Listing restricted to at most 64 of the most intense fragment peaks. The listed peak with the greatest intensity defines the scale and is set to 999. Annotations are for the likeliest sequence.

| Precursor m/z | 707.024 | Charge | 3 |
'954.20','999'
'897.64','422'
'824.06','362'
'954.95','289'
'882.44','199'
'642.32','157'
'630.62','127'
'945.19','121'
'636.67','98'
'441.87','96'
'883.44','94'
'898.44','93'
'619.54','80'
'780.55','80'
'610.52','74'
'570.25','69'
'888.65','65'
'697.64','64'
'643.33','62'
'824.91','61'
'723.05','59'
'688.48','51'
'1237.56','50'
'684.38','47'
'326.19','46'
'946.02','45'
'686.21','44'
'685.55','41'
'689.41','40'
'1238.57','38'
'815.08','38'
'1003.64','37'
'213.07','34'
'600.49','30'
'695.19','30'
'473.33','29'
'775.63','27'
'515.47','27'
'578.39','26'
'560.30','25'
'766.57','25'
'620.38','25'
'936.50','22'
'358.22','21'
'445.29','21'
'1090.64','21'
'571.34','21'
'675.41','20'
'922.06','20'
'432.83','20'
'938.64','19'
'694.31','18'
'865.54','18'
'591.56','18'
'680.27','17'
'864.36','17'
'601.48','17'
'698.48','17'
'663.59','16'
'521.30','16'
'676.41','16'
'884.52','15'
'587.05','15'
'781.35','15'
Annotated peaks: 358.22 -> y3, 570.25 -> y5, 684.38 -> y6, 882.44 -> y8, 441.87 -> y8 2+, 723.05 -> y13 2+, 780.55 -> y14 2+, 897.64 -> y16 2+, 954.20 -> y17 2+, 636.67 -> y17 3+, 1003.64 -> y18 2+, 213.07 -> b2, 326.19 -> b3, 560.30 -> b5, 1090.64 -> b10, 1237.56 -> b11, 619.54 -> b11 2+, 945.19 -> y17-H2O 2+, 445.29 -> a4, 824.06 -> b15 2+ or y15 2+, 571.34 -> y5 iso1, 883.44 -> y8 iso1, 1238.57 -> b11 iso1
Peptide: IVLFSDGKETM[Oxidation]PTNPDNPK
ID confidence: 0.90
Modifications: oxidation on M11
Molecular formula: C92H147N23O32S
Explained intensity: 63%
Bond coverage: 10 of 18
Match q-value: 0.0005
Neutral mass: 2118.050 Da
Residues the ladder does not order: F4-S5, G7-T10, P12-T13, P15-D16, N17-K19

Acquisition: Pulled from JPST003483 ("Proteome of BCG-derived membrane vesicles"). Derived from Mycobacterium tuberculosis variant bovis BCG. Sample details: strain: BCG; material: membrane vesicles; extract: SDS-PAGE in-gel tryptic digest. Protein cleavage by trypsin. Measurements were performed with LTQ Orbitrap Velos Pro as the instrument. Fragment tolerance: 0.5 m/z.